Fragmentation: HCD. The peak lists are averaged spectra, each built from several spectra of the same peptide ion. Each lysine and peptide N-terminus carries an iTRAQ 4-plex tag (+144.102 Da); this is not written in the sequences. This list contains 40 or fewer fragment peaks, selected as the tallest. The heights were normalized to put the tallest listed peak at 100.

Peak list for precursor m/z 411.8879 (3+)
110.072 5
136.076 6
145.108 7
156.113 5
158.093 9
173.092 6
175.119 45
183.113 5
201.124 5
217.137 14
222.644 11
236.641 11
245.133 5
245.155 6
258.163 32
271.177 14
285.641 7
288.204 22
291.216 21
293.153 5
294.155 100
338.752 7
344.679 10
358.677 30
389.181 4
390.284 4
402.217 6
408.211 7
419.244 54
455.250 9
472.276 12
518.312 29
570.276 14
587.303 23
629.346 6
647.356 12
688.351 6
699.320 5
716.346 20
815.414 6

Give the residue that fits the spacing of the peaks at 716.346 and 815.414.
A gap of 99.068 fits valine (V), residue mass 99.068.

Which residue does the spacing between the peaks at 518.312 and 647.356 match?
The step is 129.044; glutamate (E) has residue mass 129.043 and matches it.

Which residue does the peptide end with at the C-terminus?
Arginine, symbol R.

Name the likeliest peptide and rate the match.
1. RGNDEVMIR - high, 99%

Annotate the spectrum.
- 175.119: y1 +R
- 288.204: y2 +I
- 419.244: y3 +M
- 518.312: y4 +V
- 647.356: y5 +E
- 472.276: b3 +RGN
- 236.641: b3²⁺
- 587.303: b4 +D
- 294.155: b4²⁺
- 716.346: b5 +E
- 358.677: b5²⁺
- 815.414: b6 +V
- 408.211: b6²⁺
- 158.093: y1-NH3
- 271.177: y2-NH3
- 402.217: y3-NH3
- 629.346: y5-H2O
- 455.250: b3-NH3
- 570.276: b4-NH3
- 285.641: b4-NH3²⁺
- 699.320: b5-NH3
- 688.351: a5
- 217.137: internal MI-CO
- 245.133: internal MI
- 145.108: whole tag

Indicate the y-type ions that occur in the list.
y1, y2, y3, y4 and y5.

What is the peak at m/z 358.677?
The peak at m/z 358.677 comes from b5²⁺, that is, the first 5 residues (RGNDE), charge 2+.

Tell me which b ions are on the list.
b3, b4, b5 and b6.